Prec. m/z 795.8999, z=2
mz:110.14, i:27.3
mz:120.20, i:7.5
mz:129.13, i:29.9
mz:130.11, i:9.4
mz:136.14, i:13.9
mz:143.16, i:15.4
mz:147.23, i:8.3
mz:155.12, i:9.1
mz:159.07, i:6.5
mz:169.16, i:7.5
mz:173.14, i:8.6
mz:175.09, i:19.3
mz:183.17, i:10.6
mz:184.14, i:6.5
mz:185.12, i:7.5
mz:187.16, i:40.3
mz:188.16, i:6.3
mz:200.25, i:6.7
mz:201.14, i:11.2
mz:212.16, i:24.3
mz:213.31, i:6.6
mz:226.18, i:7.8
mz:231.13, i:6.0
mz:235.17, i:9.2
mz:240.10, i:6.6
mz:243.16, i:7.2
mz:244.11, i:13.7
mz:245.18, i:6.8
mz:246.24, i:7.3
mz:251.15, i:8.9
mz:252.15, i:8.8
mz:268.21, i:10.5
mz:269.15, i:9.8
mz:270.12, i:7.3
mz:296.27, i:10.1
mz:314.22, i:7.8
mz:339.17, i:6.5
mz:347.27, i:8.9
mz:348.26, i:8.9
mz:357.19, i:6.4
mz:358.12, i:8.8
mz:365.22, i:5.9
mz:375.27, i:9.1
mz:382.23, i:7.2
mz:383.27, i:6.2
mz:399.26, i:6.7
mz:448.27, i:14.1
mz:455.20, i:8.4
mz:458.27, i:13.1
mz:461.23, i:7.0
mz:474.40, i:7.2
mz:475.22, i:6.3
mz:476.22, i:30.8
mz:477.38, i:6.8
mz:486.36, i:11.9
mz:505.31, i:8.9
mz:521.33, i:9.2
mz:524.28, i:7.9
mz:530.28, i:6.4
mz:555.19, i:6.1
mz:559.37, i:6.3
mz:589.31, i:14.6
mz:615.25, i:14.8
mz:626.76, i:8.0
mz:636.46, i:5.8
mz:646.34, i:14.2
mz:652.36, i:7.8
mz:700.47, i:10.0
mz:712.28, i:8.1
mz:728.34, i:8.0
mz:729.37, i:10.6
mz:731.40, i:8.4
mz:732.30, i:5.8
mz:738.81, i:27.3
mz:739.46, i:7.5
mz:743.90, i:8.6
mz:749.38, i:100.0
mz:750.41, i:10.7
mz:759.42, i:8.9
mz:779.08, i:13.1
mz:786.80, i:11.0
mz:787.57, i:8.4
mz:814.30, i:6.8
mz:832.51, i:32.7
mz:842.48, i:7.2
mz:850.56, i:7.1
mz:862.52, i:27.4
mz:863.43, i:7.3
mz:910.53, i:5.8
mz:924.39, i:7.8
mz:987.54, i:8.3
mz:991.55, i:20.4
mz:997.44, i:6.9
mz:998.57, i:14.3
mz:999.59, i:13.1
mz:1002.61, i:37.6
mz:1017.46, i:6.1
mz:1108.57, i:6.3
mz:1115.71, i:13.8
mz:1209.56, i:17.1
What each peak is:
- y7, 749.38
- y8, 862.52
- b2, 212.16
- y9, 991.55
- y1, 175.09
- y10, 1209.56
- y4, 448.27
- prec-H2O++, 786.80
- y7 iso1, 750.41
- b6, 729.37
- b3, 269.15
- y7++, 375.27
- b3-H2O, 251.15
- y3, 347.27
- y5, 505.31
- y7-H2O, 731.40
- b6-NH3, 712.28
- y6, 652.36
- imm(F), 120.20
- y8 iso1, 863.43
- y2, 246.24
- b7, 842.48
- b4, 382.23
- b4-NH3, 365.22
Proposed sequence: NPGLW[Dioxidation]ELPFGTTAR (90%)
Molecular formula: C72H107N19O22
Precursor mass error: +0.9 ppm
Explained intensity: 31%
Cleavages seen: 12 of 13
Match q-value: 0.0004
Observed mass: 1589.785 Da
Order taken from the database: N1-P2

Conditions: Organism: Salmonella phage SPN3US. The sample: material: cells; medium: M9CA medium with glucose. Digestion enzyme: trypsin. The mass spectrometer was Orbitrap Fusion Lumos. Low-resolution MS/MS; allow 0.5 m/z on fragment masses.